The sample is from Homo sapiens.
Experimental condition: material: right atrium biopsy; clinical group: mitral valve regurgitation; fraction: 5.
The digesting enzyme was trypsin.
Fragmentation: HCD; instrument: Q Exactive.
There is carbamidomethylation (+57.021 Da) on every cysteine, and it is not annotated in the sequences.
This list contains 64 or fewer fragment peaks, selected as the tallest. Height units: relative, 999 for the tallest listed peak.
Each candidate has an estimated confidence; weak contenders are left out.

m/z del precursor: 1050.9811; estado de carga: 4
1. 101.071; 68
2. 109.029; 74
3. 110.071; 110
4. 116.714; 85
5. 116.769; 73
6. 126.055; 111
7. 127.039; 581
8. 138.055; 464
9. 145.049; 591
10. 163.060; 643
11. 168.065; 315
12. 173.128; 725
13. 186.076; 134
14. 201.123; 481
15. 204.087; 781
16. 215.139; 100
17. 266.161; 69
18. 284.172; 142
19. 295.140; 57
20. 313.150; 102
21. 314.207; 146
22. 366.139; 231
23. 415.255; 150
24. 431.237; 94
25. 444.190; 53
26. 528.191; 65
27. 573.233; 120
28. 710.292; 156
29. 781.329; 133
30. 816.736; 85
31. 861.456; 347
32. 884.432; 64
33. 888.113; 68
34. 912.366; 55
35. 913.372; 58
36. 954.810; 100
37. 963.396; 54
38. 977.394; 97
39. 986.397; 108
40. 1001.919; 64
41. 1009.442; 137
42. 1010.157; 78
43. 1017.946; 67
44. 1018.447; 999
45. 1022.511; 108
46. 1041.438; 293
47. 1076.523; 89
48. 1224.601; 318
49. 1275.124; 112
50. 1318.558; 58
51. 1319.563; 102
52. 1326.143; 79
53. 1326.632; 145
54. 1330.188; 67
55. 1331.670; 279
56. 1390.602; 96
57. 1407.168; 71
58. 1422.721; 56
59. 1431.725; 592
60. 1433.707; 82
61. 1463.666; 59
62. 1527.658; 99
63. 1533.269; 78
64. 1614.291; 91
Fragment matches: no assignments
Assignment: unassigned
Precursor neutral mass: 4199.895 Da